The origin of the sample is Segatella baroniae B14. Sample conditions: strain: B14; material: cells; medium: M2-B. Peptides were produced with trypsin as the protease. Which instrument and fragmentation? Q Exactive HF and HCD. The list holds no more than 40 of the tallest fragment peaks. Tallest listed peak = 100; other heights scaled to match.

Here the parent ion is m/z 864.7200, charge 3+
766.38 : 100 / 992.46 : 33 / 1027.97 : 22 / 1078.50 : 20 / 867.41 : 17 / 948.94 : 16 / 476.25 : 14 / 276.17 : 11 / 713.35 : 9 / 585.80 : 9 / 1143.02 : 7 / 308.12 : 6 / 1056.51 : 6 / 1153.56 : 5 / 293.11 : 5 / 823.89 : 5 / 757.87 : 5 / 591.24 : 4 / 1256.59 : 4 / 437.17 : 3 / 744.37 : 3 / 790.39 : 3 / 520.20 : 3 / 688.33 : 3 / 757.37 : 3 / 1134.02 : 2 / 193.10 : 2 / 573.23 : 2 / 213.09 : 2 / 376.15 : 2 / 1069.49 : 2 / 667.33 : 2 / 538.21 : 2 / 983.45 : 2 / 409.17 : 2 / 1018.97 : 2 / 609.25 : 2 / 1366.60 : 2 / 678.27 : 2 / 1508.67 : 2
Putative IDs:
1. SGYETASYSDPTYPTQRPDAETR - very strong
Mods: none | Chemical formula: C110H162N30O43 | Monoisotopic mass: 2591.1412 Da | Mass error: -1.2 ppm | Explained intensity: 92% | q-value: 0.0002 | Source protein: Putative RagB/SusD domain protein (PBR_0605, D8DZJ9) | Residues: 241-263 | Measured neutral mass: 2591.138 Da
Marked peaks:
213.09	int. DP
276.17	y2
293.11	int. YE
308.12	b3
409.17	a4
437.17	b4
476.25	y4
520.20	b5-H2O
538.21	b5
585.80	y10^2
591.24	b6-H2O
609.25	b6
667.33	y11^2
678.27	b7-H2O
688.33	y6
757.37	y13-H2O^2
757.87	y13-NH3^2
766.38	y13^2
823.89	y14^2
867.41	y15^2
948.94	y16^2
983.45	y17-H2O^2
992.46	y17^2
1018.97	y18-H2O^2
1027.97	y18^2
1056.51	y9-NH3
1069.49	y19-H2O^2
1078.50	y19^2
1134.02	y20-H2O^2
1143.02	y20^2
1153.56	y10-NH3